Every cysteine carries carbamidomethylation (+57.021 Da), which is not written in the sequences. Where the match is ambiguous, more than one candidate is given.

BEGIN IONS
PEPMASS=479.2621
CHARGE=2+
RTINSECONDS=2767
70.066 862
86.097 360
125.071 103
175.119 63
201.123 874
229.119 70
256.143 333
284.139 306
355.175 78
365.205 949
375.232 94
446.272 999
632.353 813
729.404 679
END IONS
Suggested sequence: DLPWALSR [99%]
Modified residues: none; Precursor error: +1.8 ppm; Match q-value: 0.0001; Source protein: Peptidase S10, serine carboxypeptidase (RAM_42055, A0A9R0P5T1); Protein positions: 280-287; Stretches of unproven order: D1-L2, L6-S7
Marked peaks: y4 446.272, y6 2+ 365.205, a2 201.123, P immonium 70.066, y5 632.353, y6 729.404, L/I immonium 86.097, internal PW-CO 256.143, internal PW 284.139, y3 375.232, internal PWA 355.175, b2 229.119, y1 175.119

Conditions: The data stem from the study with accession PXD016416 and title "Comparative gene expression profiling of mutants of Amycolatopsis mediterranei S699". Taxon: Amycolatopsis mediterranei S699. Sample conditions: material: cells. Digestion enzyme: trypsin. The experiment used Q Exactive as its mass spectrometer.